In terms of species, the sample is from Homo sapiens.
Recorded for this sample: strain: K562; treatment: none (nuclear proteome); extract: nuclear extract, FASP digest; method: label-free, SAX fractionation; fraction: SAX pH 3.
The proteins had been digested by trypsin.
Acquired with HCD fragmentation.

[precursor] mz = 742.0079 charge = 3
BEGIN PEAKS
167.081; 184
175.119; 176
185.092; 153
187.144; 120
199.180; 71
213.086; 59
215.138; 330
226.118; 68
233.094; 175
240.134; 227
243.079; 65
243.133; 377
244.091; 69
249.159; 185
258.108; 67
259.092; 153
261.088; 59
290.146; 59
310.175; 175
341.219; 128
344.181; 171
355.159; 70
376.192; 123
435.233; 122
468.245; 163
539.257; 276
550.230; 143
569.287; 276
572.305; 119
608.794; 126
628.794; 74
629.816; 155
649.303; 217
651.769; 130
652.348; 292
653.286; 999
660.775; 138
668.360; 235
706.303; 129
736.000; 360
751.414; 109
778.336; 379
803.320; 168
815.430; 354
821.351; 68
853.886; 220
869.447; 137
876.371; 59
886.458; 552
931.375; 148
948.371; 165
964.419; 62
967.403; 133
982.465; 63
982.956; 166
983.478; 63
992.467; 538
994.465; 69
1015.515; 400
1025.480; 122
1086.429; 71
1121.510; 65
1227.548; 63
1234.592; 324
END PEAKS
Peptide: EMEKGEFDDKEAFVTSAYK (99%)
Modifications: none
Molecular formula: C98H146N22O35S
Theoretical neutral mass: 2223.0042 Da
Mass error: -1.0 ppm
Matched intensity: 33%
Organism: Homo sapiens
Order not fixed by the main ion series: E1-M2, E3-K4, G5-D8, S16-A17, Y18-K19
Explained peaks:
* 310.18 = y2
* 468.25 = y4
* 569.29 = y5
* 668.36 = y6
* 815.43 = y7
* 886.46 = y8
* 1015.52 = y9
* 572.31 = y10++
* 629.82 = y11++
* 853.89 = y15++
* 982.47 = y17++
* 261.09 = b2
* 869.45 = y8-NH3
* 243.08 = b2-H2O
* 948.37 = b8-H2O
* 660.78 = b11-H2O++
* 233.09 = a2
* 736.00 = parent-H2O+++